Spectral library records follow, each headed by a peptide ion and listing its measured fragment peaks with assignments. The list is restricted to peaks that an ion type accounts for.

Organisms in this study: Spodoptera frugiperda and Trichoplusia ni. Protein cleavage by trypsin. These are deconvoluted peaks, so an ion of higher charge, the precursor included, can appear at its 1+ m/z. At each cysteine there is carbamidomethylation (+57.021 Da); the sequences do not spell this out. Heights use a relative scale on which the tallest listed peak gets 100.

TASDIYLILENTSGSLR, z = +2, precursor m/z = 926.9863
136.075 [16] [immonium Y]  145.097 [22] [a(2)]  155.081 [4] [b(2)-H2O]  158.092 [3] [y(1)-NH3]  173.092 [39] [b(2)]
175.119 [28] [y(1)]  183.113 [4] [int(SL-H2O)]  199.180 [5] [int(LI-CO)]  201.123 [9] [int(SL)]  203.066 [5] [int(SD)]
215.139 [8] [int(LE-CO)]  227.175 [5] [int(LI)]  229.117 [5] [int(DI)]  240.134 [5] [int(GSL-H2O)]  242.113 [3] [b(3)-H2O]
243.133 [8] [int(LE)]  249.159 [10] [int(IY-CO)]  258.144 [8] [int(GSL)]  260.123 [8] [b(3)]  274.102 [9] [int(ASD)]
277.154 [20] [int(IY)]  288.203 [6] [y(2)]  316.150 [12] [int(SDI)]  357.139 [22] [b(4)-H2O]  375.150 [43] [b(4)]
387.187 [6] [int(ASDI)]  390.238 [8] [int(IYL)]  392.182 [7] [int(DIY)]  432.257 [11] [y(4)]  460.240 [14] [a(5)]
470.224 [18] [b(5)-H2O]  479.212 [7] [int(SDIY)]  488.234 [15] [b(5)]  505.269 [4] [int(DIYL)]  519.288 [13] [y(5)]
620.337 [10] [y(6)]  623.301 [3] [a(6)]  633.287 [16] [b(6)-H2O]  651.292 [11] [b(6)]  717.354 [8] [y(7)-NH3]
734.378 [42] [y(7)]  746.369 [11] [b(7)-H2O]  764.379 [9] [b(7)]  845.409 [4] [y(8)-H2O]  846.398 [7] [y(8)-NH3]
859.453 [3] [b(8)-H2O]  863.420 [54] [y(8)]  958.496 [4] [y(9)-H2O]  959.480 [7] [y(9)-NH3]  976.504 [100] [y(9)]
1071.582 [3] [y(10)-H2O]  1072.571 [5] [y(10)-NH3]  1089.588 [78] [y(10)]  1185.652 [3] [y(11)-NH3]  1202.672 [53] [y(11)]
1347.719 [6] [y(12)-H2O]  1365.735 [62] [y(12)]  1478.816 [6] [y(13)]
Posterior probability: 99%

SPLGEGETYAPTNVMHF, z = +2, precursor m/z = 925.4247
110.072 [77] [immonium H]  120.081 [10] [immonium F]  136.076 [13] [immonium Y]  157.097 [72] [a(2)]  159.076 [3] [int(GE-CO)]
171.113 [7] [int(LG)]  181.097 [4] [int(PT-H2O)]  183.150 [27] [int(PL-CO)]  185.092 [76] [b(2)]  187.071 [14] [int(GE)]
199.108 [5] [int(PT)]  211.144 [21] [int(PL)]  214.120 [3] [int(NV)]  241.114 [5] [int(MH-CO)]  244.093 [9] [int(GEG)]
268.166 [13] [int(PLG)]  269.107 [36] [int(MH)]  280.166 [42] [b(3)-H2O]  285.134 [18] [y(2)-H2O]  288.119 [6] [int(GET)]
295.140 [10] [int(PTN-H2O)]  298.176 [27] [b(3)]  303.145 [100] [y(2)]  313.152 [18] [int(PTN)]  327.203 [5] [a(4)]
337.189 [5] [b(4)-H2O]  355.198 [25] [b(4)]  368.172 [5] [int(VMH)]  373.134 [4] [int(GEGE)]  397.209 [19] [int(PLGE)]
412.220 [30] [int(PTNV)]  434.185 [32] [y(3)]  454.230 [4] [int(PLGEG)]  456.247 [12] [a(5)]  466.231 [10] [b(5)-H2O]
484.241 [21] [b(5)]  523.248 [8] [b(6)-H2O]  533.253 [9] [y(4)]  541.263 [5] [b(6)]  543.261 [14] [int(PTNVM)]
583.273 [12] [int(PLGEGE)]  642.311 [3] [a(7)]  647.299 [11] [y(5)]  670.304 [10] [b(7)]  680.319 [23] [int(PTNVMH)]
730.336 [6] [y(6)-H2O]  748.351 [7] [y(6)]  753.344 [9] [b(8)-H2O]  771.349 [7] [b(8)]  827.385 [11] [y(7)-H2O]
845.397 [79] [y(7)]  916.431 [37] [y(8)]  934.413 [4] [b(9)]  987.448 [12] [b(10)-H2O]  1005.455 [11] [b(10)]
1079.498 [16] [y(9)]  1162.533 [4] [y(10)-H2O]  1180.548 [18] [y(10)]  1348.611 [4] [y(12)-H2O]  1366.607 [23] [y(12)]
1495.659 [4] [y(13)]  1534.672 [5] [y(14)-H2O]  1552.673 [20] [y(14)]  1665.753 [6] [y(15)]
Posterior probability: 99%